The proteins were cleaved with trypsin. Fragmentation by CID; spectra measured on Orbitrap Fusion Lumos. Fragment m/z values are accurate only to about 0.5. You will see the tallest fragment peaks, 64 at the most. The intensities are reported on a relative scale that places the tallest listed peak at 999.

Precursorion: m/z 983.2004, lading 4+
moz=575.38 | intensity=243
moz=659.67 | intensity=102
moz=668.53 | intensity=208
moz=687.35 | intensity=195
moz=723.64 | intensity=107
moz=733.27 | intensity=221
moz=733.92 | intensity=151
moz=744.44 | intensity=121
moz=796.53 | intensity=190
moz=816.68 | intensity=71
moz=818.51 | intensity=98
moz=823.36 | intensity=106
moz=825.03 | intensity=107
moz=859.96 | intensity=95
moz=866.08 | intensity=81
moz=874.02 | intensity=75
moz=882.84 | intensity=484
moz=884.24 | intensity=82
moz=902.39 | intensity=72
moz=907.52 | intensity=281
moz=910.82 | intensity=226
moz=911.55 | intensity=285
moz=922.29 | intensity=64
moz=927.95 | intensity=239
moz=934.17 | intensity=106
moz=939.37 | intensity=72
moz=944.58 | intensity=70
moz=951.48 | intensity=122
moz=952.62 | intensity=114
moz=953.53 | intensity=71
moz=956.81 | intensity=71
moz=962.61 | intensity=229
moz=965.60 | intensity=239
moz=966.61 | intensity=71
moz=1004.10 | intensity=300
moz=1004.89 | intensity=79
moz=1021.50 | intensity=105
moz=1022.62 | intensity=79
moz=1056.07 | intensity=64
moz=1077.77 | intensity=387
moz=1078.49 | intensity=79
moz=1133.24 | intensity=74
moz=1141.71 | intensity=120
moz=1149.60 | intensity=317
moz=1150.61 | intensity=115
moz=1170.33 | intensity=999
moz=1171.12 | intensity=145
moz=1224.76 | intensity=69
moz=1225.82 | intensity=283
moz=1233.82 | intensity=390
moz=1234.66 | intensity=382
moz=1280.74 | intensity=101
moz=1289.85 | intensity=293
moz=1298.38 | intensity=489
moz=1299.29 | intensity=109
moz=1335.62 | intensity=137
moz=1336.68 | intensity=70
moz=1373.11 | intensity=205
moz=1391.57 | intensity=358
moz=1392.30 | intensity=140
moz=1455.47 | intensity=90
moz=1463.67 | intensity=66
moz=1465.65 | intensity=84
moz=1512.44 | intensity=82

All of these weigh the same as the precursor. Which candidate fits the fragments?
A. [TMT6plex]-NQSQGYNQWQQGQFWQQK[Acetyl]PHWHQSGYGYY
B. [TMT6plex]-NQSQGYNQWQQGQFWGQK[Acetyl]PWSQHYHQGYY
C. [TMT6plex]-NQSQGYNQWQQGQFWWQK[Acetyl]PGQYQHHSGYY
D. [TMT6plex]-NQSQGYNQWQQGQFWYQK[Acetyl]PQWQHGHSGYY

B

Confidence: strong
Peak annotations: y18 2+ at 1170.33 | y20 2+ at 1298.38 | y13 2+ at 882.84 | y16 2+ at 1077.77 | y21 2+ at 1391.57 | b8 at 1149.60 | y15 2+ at 1004.10 | b6 at 907.52 | y21 3+ at 927.95 | b14 2+ at 962.61 | y14 2+ at 910.82 | b4 at 687.35 | b9 at 1335.62 | b5 at 744.44 | y17 2+ at 1141.71 | b8 isotope at 1150.61 | y19 3+ at 823.36 | b7 at 1021.50 | y12 2+ at 818.51 | y22 2+ at 1455.47 | y11 at 1465.65 | y23 2+ at 1512.44 | y20 3+ at 866.08 | b7 isotope at 1022.62 | y8-NH3 at 1078.49 | b9 isotope at 1336.68 | b10 at 1463.67